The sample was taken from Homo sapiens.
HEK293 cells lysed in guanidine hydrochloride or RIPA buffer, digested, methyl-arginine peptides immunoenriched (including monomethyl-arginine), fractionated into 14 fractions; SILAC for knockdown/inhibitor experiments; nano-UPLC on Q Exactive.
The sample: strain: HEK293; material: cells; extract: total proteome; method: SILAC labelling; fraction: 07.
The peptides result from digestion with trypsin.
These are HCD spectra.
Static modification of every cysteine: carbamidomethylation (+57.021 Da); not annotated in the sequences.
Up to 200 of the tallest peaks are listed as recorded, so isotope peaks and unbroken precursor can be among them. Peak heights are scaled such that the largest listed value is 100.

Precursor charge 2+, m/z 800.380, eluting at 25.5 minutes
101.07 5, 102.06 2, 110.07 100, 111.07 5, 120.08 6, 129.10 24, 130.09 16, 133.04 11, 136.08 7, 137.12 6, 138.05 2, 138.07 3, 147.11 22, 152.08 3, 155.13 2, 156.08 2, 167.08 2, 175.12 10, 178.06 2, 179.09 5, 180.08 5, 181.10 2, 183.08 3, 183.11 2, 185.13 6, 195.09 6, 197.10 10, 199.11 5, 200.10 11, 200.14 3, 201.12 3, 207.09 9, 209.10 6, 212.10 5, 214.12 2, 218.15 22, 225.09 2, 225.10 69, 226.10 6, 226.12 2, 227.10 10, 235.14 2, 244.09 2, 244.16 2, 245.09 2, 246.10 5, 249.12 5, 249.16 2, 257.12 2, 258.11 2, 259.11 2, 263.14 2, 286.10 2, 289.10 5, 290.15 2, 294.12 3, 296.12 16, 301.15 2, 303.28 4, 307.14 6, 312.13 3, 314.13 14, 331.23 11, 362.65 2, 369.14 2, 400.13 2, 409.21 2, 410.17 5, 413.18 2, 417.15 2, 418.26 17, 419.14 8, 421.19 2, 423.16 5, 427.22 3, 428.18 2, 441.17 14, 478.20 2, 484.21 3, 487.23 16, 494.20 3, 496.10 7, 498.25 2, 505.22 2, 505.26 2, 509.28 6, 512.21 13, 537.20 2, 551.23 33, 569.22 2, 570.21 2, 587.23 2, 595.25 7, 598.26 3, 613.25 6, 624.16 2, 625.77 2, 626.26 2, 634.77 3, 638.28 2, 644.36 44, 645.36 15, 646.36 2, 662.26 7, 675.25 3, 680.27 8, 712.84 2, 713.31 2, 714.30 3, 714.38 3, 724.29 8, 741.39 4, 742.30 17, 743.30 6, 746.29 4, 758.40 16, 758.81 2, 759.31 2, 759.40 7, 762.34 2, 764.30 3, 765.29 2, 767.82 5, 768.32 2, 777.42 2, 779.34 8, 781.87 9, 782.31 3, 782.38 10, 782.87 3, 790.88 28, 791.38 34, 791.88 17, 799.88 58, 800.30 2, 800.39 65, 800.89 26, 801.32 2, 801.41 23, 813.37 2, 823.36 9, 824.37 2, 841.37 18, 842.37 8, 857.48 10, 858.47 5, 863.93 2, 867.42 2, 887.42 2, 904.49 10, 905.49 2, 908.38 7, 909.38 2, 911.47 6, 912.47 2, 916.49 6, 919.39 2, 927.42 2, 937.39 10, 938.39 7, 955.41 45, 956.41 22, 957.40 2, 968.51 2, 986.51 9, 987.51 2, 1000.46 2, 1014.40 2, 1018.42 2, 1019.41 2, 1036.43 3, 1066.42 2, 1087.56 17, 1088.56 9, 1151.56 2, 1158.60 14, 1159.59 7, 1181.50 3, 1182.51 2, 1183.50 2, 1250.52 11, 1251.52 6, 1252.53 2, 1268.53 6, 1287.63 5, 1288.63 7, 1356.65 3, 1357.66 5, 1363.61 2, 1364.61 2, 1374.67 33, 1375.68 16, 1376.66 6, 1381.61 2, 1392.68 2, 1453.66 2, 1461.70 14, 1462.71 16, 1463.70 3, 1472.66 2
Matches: {"HSSEATEVNPESLAK selected as M+1": "probable"}
Mods: none
Calculated mass: 1597.7584 Da
Backbone bonds with an ion: 13 of 14
From protein: Zinc finger ZZ-type and EF-hand domain-containing protein 1 (ZZEF1, O43149)
Position in protein: 1404-1418
Protein's organism: Homo sapiens
Residues the ladder does not order: P10-E11
Assignments: 102.06 immonium E, 110.07 immonium H, 111.07 immonium H+i, 129.10 y1-H2O, 130.09 y1-NH3, 147.11 y1, 185.13 int. LA, 197.10 a2, 199.11 int. PE-CO, 200.14 y2-H2O, 201.12 y2-NH3, 207.09 b2-H2O, 212.10 int. NP, 214.12 int. VN, 218.15 y2, 225.10 b2, 226.10 b2+i, 227.10 int. PE, 294.12 b3-H2O, 296.12 int. PES-H2O, 312.13 b3, 314.13 int. PES, 331.23 y3, 362.65 b7-H2O(2+), 413.18 a4, 418.26 y4, 421.19 b8(2+), 423.16 b4-H2O, 427.22 int. PESL, 428.18 int. NPES, 441.17 b4, 478.20 b9(2+), 484.21 a5, 494.20 b5-H2O, 498.25 int. PESLA, 512.21 b5, 595.25 b6-H2O, 613.25 b6, 625.77 b12-H2O(2+), 626.26 b12-NH3(2+), 634.77 b12(2+), 644.36 y6, 645.36 y6+i, 714.30 a7, 724.29 b7-H2O, 742.30 b7, 743.30 b7+i, 758.40 y7, 759.40 y7+i, 790.88 precursor-H2O(2+), 791.38 precursor-H2O(2+)+i, 791.88 precursor-H2O(2+)+2i, 799.88 precursor(2+), 800.39 precursor(2+)+i, 800.89 precursor(2+)+2i, 813.37 a8, 823.36 b8-H2O, 824.37 b8-H2O+i, 841.37 b8, 842.37 b8+i, 937.39 b9-H2O, 938.39 b9-H2O+i, 955.41 b9, 956.41 b9+i, 957.40 b9+2i, 968.51 y9-H2O, 986.51 y9, 987.51 y9+i, 1087.56 y10, 1088.56 y10+i, 1158.60 y11, 1181.50 b11, 1182.51 b11+i, 1250.52 b12-H2O, 1251.52 b12-H2O+i, 1252.53 b12-H2O+2i, 1268.53 b12, 1287.63 y12, 1288.63 y12+i, 1356.65 y13-H2O, 1357.66 y13-H2O+i, 1363.61 b13-H2O, 1364.61 b13-H2O+i, 1374.67 y13, 1375.68 y13+i, 1381.61 b13, 1461.70 y14, 1462.71 y14+i, 1463.70 y14+2i
Looks chimeric with: EFCQQEVEPM[Oxidation]CK [z=2] - 307.14 y2, 551.23 y4, 680.27 y5, 779.34 y6, 908.38 y7